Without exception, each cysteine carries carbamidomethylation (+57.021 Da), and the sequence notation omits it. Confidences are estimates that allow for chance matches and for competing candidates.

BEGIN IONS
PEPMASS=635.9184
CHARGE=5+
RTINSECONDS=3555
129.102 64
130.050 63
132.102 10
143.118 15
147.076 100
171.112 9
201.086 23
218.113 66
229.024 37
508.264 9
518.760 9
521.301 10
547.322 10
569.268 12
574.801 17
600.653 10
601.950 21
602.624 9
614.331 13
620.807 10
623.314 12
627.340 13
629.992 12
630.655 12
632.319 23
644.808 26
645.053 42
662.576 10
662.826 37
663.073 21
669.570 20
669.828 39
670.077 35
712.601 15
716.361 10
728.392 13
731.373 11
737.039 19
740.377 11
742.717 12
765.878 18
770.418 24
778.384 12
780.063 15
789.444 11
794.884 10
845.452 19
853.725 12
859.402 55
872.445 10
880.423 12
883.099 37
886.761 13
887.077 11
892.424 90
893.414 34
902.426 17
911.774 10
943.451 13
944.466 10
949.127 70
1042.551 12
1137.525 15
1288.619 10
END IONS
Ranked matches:
* KADDLGKGGNEESTKTGN[Deamidated]AGSRLACGVIGIAQ (low)
* KADDLGKGGN[Deamidated]EESTKTGNAGSRLACGVIGIAQ (very low)
Localization is not certain.
Measured neutral mass: 3174.556 Da
Fragment annotation for the first candidate: y1 at 147.076, b27+++ at 892.424, b29+++ at 949.127, y2 at 218.113, y1-NH3 at 130.050, b26+++ at 859.402, b18-H2O++ at 893.414, y2-NH3 at 201.086, precursor-H2O^5 at 632.319, b18+++ at 601.950, b15++ at 765.878, b18++ at 902.426, int(LG-CO) at 143.118, b7 at 728.392, y12-NH3++ at 614.331, int(LG) at 171.112

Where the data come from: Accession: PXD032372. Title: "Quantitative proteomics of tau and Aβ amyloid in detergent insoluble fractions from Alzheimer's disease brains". Source species: Homo sapiens. Sample conditions: material: frontal cortex; clinical group: Alzheimer's disease. The protease here was Lys-N. Acquired on Orbitrap Eclipse with HCD.